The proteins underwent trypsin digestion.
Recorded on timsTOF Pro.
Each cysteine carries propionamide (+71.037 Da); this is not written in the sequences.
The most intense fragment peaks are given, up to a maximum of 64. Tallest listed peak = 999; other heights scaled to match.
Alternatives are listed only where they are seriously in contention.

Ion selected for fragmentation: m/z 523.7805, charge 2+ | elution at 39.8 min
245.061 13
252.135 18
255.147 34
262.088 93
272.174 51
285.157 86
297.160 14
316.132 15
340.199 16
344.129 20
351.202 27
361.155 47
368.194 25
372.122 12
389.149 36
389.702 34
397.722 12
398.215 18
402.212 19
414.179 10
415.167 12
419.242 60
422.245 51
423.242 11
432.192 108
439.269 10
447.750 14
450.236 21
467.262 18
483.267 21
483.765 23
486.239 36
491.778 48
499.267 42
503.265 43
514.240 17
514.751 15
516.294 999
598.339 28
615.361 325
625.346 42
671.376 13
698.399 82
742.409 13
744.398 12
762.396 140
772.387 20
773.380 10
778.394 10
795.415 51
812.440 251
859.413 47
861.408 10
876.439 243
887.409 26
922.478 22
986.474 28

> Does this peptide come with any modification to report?
Yes, record oxidation on M4.

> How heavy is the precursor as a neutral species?
Computed: 1045.546 Da. Method: (m/z − 1.00728) × 2.

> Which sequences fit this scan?
AVNM[Oxidation]VPFPR
Confidence in the match: very strong, 99%
Not ruled out: none found

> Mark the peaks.
272.17: y2
419.24: y3
516.29: y4
615.36: y5
762.40: y6
876.44: y7
285.16: b3
432.19: b4
255.15: y2-NH3
402.21: y3-NH3
499.27: y4-NH3
598.34: y5-NH3
698.40: y6-CH4SO
812.44: y7-CH4SO
859.41: y7-NH3
368.19: b4-CH4SO
414.18: b4-H2O
415.17: b4-NH3
467.26: b5-CH4SO
514.24: b5-NH3
491.78: precursor-CH4SO 2+
262.09: int NM[Oxidation]
361.16: int VNM[Oxidation]